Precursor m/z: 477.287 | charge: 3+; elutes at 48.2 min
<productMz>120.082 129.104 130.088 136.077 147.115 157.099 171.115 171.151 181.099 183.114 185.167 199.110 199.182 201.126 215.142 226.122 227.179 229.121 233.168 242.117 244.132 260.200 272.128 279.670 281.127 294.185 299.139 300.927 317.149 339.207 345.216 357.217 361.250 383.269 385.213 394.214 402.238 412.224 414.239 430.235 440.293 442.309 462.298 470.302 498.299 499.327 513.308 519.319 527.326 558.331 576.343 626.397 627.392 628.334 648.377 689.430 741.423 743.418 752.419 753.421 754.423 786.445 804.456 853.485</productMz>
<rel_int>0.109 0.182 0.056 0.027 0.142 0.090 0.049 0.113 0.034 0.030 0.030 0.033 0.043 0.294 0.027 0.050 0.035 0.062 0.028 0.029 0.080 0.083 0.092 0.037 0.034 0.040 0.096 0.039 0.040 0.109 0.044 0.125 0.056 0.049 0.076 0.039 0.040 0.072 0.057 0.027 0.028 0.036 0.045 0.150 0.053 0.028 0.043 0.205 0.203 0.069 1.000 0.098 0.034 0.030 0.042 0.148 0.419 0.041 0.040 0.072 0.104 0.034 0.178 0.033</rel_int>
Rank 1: DKLIGVDLGGTTIK
Est. probability: 0.99
Mods: none
Elemental formula: C63H112N16O21
Theoretical neutral mass: 1428.8188 Da
Share of listed intensity explained: 77%
Fragment ions: y6 576.343; b7 741.423; int(DL-CO) 201.126; y5 519.319; b5 527.326; y1-H2O 129.104; y8 804.456; b4 470.302; y7 689.430; y1 147.115; b3 357.217; b3-H2O 339.207; b6 626.397; int(GVD) 272.128; int(GV) 157.099; y2 260.200; b2 244.132; int(IGVD) 385.213; y6-H2O 558.331; int(DL) 229.121; y1-NH3 130.088; y3 361.250; b2-H2O 226.122; int(IG) 171.115; int(LIGV) 383.269; y4 462.298; y7²⁺ 345.216; int(LI-CO) 199.182; int(GGTT) 317.149; y8-NH3²⁺ 394.214; y6-H2O²⁺ 279.670; a4 442.309; int(LI) 227.179; y8-H2O 786.445; a5 499.327; int(TI) 215.142

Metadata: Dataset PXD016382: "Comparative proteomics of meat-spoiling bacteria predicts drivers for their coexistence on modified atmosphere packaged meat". The sample: material: bacterial cells; medium: meat simulation medium; time: exponential growth phase. Enzymatic digestion was performed using trypsin. Note that the data were acquired on Q Exactive HF-X with HCD fragmentation.